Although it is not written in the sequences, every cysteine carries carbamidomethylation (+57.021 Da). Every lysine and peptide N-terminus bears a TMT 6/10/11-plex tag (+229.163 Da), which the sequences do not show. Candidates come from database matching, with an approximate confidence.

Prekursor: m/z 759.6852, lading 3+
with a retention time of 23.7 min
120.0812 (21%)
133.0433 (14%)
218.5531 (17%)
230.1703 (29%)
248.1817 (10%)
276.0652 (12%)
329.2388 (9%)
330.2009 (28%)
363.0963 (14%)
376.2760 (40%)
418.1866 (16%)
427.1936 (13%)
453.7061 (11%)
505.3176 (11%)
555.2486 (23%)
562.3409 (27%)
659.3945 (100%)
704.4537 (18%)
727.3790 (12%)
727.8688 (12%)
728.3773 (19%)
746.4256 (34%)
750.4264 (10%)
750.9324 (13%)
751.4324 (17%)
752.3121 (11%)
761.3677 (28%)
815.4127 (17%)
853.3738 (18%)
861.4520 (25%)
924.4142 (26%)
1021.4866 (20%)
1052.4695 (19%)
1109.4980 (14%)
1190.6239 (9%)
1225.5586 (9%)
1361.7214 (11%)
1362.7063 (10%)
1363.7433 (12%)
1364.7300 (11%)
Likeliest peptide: SM[Oxidation]CQTAQGFCDSPGEK 0.99
Formula: C87[13C]8H151N23[15N]2O33S3
Calculated monoisotopic mass: 2276.0277 Da
Source protein: Vacuolar protein sorting-associated protein 51 homolog (Vps51, A6HZC7)
Taxon: Rattus norvegicus
Measured neutral mass: 2276.034 Da
Residues the ladder does not order: S1-T5
Interpreted peaks:
mz,ion
659.3945,y4
376.2760,y1
746.4256,y5
230.1703,whole tag
330.2009,y4²⁺
562.3409,y3
924.4142,b6
861.4520,y6
120.0812,F immonium
1021.4866,y7
1052.4695,b7
853.3738,b5
363.0963,internal CDS
1109.4980,b8
133.0433,C(cam) immonium
276.0652,internal CD
505.3176,y2
1225.5586,y9

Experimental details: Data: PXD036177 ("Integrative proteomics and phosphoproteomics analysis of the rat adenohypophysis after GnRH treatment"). The sample analysed here came from Rattus norvegicus. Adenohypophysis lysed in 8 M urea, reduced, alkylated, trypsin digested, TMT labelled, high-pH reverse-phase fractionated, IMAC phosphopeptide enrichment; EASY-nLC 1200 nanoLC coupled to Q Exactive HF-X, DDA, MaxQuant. Sample details: material: adenohypophysis; multiplexed conditions: negative control and GnRH (gonadorelin) treated. Protease: trypsin. The data were collected using HCD fragmentation.